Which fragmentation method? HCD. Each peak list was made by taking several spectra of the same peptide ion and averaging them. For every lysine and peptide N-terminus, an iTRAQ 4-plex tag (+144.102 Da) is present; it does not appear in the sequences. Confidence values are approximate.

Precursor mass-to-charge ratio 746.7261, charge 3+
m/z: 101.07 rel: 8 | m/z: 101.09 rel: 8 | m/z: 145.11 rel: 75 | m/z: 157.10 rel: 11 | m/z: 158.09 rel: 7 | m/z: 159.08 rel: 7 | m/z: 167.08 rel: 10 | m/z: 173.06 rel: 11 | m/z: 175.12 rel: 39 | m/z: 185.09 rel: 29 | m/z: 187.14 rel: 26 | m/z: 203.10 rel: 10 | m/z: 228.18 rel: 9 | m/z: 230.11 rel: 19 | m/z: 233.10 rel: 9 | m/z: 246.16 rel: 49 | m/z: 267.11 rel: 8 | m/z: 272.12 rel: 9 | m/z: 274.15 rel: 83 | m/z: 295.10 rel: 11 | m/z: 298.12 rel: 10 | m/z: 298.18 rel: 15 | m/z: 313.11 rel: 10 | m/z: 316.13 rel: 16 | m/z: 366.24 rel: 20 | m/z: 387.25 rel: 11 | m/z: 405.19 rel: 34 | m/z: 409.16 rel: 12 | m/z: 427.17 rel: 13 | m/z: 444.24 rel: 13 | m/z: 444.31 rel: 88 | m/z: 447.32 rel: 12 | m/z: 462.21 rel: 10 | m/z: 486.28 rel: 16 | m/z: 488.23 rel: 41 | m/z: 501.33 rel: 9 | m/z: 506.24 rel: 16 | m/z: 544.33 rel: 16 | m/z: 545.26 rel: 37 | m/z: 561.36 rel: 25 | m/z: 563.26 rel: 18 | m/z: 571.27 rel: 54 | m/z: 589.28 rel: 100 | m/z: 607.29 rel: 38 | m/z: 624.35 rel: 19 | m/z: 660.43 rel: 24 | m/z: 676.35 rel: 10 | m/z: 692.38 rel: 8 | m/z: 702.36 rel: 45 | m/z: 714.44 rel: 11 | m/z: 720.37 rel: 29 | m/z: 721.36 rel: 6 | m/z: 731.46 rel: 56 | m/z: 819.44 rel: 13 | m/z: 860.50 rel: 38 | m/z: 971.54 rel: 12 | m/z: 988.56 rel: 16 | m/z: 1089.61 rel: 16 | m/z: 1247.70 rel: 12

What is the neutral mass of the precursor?
2237.156 Da = 3 × (m/z − 1.00728).

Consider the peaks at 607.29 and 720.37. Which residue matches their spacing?
Observed 113.08, residue mass 113.08, matched to leucine or isoleucine (L/I).

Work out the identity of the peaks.
175.12 [y1], 447.32 [y2], 561.36 [y3], 660.43 [y4], 731.46 [y5], 366.24 [y5^2], 860.50 [y6], 988.56 [y7], 1089.61 [y8], 624.35 [y10^2], 274.15 [b1], 405.19 [b2], 506.24 [b3], 607.29 [b4], 720.37 [b5], 819.44 [b6], 158.09 [y1-NH3], 544.33 [y3-NH3], 714.44 [y5-NH3], 971.54 [y7-NH3], 486.28 [y7-NH3^2], 488.23 [b3-H2O], 589.28 [b4-H2O], 702.36 [b5-H2O], 246.16 [a1], 692.38 [a5], 157.10 [internal VG], 159.08 [internal GT], 173.06 [internal GD], 185.09 [internal TT-H2O], 203.10 [internal TT], 230.11 [internal TQ], 233.10 [internal MT], 272.12 [internal VGD], 101.07 [immonium Q], 145.11 [tag ion], 721.36 [b5 iso1]

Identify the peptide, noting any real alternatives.
EMTTIVGDGTTQEAVNKR
Confidence: 99%

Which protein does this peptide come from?
Chaperonin 60 subunit beta 2, chloroplastic (CPN60B2, Q9LJE4), residues 378 to 395.

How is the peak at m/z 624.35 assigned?
m/z 624.35 is identified as y10^2, representing the last 10 residues (GTTQEAVNKR), charge 2+.